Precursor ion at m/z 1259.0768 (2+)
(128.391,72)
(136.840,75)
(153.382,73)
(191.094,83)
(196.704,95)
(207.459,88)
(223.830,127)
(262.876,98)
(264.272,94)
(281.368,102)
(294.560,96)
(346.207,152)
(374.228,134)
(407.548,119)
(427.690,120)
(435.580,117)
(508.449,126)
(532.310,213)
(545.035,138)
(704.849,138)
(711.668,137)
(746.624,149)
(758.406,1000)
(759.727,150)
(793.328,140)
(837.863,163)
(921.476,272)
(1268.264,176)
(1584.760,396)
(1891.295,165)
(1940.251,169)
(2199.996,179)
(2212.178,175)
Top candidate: AAATDEFDLGEFNAGSYPESVAQK
Conf.: tentative
Assigned peaks:
y7: 758.406
y8: 921.476
y5: 532.310
y3: 346.207

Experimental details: Biological source: Candidatus Thiodictyon syntrophicum str. Cad16. Sample conditions: strain: Cad16T; genome: GCA_002813775.1; material: cells from in situ dialysis bag culture; medium: autotrophic Pfennig's medium II; setting: Lake Cadagno chemocline, in situ. Enzyme: trypsin. For these measurements the instrument was Q Exactive and fragmentation was done by HCD.